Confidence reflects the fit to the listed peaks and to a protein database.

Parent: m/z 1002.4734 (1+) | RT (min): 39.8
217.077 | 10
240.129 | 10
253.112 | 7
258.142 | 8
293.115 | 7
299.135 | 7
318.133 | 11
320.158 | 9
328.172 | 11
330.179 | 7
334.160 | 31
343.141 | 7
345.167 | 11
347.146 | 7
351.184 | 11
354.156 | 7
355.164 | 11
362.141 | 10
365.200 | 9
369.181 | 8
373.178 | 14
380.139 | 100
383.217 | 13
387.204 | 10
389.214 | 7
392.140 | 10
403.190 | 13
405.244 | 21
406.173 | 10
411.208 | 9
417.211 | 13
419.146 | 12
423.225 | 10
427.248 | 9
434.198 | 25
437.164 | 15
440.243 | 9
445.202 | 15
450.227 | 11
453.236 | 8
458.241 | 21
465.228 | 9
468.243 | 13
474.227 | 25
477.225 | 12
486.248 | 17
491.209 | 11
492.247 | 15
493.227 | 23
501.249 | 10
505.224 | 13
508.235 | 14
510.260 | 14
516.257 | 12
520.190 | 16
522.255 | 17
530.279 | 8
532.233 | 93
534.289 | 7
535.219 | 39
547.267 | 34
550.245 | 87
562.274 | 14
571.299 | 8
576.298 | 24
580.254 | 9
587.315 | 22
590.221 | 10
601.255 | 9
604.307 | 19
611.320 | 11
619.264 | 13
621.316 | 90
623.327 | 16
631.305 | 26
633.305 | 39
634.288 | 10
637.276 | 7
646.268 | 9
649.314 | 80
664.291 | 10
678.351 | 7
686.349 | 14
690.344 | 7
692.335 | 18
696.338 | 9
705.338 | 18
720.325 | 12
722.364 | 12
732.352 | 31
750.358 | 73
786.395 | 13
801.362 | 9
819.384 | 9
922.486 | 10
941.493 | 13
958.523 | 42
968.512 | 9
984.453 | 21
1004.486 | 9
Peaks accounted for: 253.112 [y2 +SF], 354.156 [y3 +T], 453.236 [y4 +V], 510.260 [y5 +G], 623.327 [y6 +L], 786.395 [y7 +Y], 217.077 [b2 +SE], 380.139 [b3 +Y], 493.227 [b4 +L], 550.245 [b5 +G], 649.314 [b6 +V], 750.358 [b7 +T], 492.247 [y5-H2O], 532.233 [b5-H2O], 631.305 [b6-H2O], 732.352 [b7-H2O], 819.384 [b8-H2O], 465.228 [a4], 522.255 [a5], 621.316 [a6], 722.364 [a7], 984.453 [prec-H2O], 240.129 [GVT-H2O internal], 258.142 [GVT internal], 345.167 [GVTS internal]
Call: SEYLGVTSF 0.99
Formula: C46H67N9O16
Calculated mass: 1001.4706 Da
Mass error: -4.4 ppm
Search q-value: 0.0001
From protein: PHD finger protein 10 (PHF10, Q8WUB8)
Species: Homo sapiens
Neutral mass: 1001.466 Da

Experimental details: Source species: Homo sapiens. Sample details: material: pleural effusion cells; clinical group: epithelioid malignant pleural mesothelioma; extract: HLA class I peptides (W6/32 immunoprecipitation). Sample preparation did not include digestion with a protease. The instrument in this experiment was Bruker Daltonics timsTOF series.